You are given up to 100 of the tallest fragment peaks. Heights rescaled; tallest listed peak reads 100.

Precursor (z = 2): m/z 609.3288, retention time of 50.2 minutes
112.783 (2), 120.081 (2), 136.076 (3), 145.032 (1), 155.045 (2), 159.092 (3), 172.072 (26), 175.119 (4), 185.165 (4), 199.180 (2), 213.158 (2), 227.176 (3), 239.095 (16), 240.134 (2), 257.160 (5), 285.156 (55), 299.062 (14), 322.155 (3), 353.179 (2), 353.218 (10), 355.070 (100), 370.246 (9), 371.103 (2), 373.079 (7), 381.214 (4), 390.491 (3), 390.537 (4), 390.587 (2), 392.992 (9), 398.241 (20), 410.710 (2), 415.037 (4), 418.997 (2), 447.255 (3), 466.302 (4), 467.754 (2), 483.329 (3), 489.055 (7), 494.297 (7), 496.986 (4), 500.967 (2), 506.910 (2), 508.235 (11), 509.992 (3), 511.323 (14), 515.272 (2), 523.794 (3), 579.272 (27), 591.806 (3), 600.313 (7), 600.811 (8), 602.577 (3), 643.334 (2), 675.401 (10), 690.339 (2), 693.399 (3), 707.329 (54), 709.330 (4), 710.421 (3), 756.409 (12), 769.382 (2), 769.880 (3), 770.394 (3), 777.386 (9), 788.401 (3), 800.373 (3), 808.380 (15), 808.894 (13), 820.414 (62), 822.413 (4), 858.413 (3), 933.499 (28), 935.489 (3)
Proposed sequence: GNLLLQAWM[+15.9949]R, 0.99
Mods: oxidation on M9
Calculated monoisotopic mass: 1216.6387 Da
Share of listed intensity explained: 53%
Cleavages seen: 8 of 9
From protein: CMT1A duplicated region transcript 15 protein (CDRT15, Q96T59)
Residues the ladder does not order: G1-N2
Assignments: y1 at 175.12, y2 at 322.16, y3 at 508.24, y4 at 579.27, y5 at 707.33, y6 at 820.41, y6^2+ at 410.71, y7 at 933.50, y8^2+ at 523.79, b2 at 172.07, b3 at 285.16, b4 at 398.24, b5 at 511.32, b7 at 710.42, y4-CH4SO at 515.27, y5-CH4SO at 643.33, b2-NH3 at 155.05, b4-NH3 at 381.21, b5-NH3 at 494.30, b7-NH3 at 693.40, a3 at 257.16, a4 at 370.25, a5 at 483.33, p-NH3^2+ at 600.81, int(LL-CO) at 199.18, int(LL) at 227.18, immonium W at 159.09

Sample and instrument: Taxonomy: Homo sapiens. Digestion of the proteins employed trypsin. Fragment ions were generated by HCD.